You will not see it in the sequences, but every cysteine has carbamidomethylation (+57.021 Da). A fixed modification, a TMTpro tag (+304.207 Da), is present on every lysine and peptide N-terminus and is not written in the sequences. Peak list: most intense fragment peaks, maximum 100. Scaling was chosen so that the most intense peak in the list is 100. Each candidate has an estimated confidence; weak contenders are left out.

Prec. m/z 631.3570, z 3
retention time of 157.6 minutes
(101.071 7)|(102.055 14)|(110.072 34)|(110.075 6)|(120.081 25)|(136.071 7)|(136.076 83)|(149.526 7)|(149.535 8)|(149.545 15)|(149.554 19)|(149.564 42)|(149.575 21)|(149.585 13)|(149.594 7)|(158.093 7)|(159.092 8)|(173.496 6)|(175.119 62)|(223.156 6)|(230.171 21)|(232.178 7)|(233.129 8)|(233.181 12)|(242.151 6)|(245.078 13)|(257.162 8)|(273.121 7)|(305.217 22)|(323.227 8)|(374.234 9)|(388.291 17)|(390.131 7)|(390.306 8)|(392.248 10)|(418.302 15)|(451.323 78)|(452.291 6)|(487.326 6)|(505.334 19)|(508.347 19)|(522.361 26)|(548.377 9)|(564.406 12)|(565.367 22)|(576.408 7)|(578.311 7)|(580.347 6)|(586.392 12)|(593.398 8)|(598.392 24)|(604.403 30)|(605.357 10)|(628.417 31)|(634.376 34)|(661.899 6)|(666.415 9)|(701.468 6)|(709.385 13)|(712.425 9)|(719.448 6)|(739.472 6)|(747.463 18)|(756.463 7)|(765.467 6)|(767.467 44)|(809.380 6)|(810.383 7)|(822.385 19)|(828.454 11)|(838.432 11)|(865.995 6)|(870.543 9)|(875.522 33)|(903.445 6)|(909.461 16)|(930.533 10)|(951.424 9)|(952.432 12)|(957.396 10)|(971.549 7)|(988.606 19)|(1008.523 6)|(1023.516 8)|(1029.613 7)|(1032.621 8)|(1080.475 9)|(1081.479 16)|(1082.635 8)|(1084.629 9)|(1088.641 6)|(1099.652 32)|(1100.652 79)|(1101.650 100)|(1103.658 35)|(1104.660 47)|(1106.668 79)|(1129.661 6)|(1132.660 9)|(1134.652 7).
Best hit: FQEEANIYAAK
Certainty: possible, 45%
Other possibilities: FQEEANLYAAK, possible, 45%
The sequence fits with Ile and with Leu.
Observed mass: 1891.049 Da
Ion assignments (top candidate): [(101.071, "Q immonium"), (102.055, "E immonium"), (120.081, "F immonium"), (136.076, "Y immonium"), (305.217, "tag ion"), (451.323, "y1"), (452.291, "b1"), (505.334, "y2-NH3"), (522.361, "y2"), (580.347, "b2"), (593.398, "y3"), (709.385, "b3"), (756.463, "y4"), (838.432, "b4"), (909.461, "b5"), (1023.516, "b6")]
Likely co-fragmented peptide: SGEEDEEVLFK, charge 3, m/z 630.67; its peaks: b3 578.311, y2 598.392, b5 822.385, b6 951.424, b7 1080.475

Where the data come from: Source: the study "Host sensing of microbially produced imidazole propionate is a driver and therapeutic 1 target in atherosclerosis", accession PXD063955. The sample material stems from Mus musculus. Proteolysis: trypsin. The fragmentation method was HCD, and the measurements were made on Orbitrap Fusion.